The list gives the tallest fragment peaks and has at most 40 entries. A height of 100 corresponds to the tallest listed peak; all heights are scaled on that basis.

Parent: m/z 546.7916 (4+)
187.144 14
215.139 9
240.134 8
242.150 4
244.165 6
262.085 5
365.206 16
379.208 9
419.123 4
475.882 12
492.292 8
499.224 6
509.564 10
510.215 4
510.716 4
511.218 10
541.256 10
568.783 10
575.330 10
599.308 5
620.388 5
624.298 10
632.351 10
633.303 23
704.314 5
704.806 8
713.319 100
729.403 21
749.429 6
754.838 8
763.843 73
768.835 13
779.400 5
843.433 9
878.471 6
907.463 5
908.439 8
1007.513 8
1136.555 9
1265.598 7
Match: ASVLQQLDRVDETPGPPHPK - 0.90
Molecular formula: C95H154N28O31; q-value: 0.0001; From protein: Mediator of RNA polymerase II transcription subunit 26 (MED26, O95402); Taxon: Homo sapiens
Labelled peaks:
- 244.17: y2+
- 575.33: y5+
- 632.35: y6+
- 729.40: y7+
- 365.21: y7++
- 779.40: y14++
- 843.43: y15++
- 907.46: y16++
- 240.13: b3-H2O+
Likely interfering peptide: LTC[+57.0215]EEEEEKIFGR [z=3] - b2+ 215.14, y3+ 379.21, y4+ 492.29, y5+ 620.39, y6+ 749.43, y7+ 878.47, y8+ 1007.51, y9+ 1136.56, y10+ 1265.60

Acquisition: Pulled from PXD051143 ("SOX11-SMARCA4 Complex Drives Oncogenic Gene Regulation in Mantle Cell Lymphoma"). Derived from Homo sapiens. Recorded for this sample: strain: JVM2; material: nuclear protein extract; genotype: BioID2-SOX11 fusion; treatment: doxycycline 0.1 ug/mL and biotin 50 uM; time: 24 h; extract: streptavidin pull-down of biotinylated proteins. enzyme=trypsin. Tandem mass spectra were obtained on Orbitrap Fusion Lumos by means of HCD fragmentation.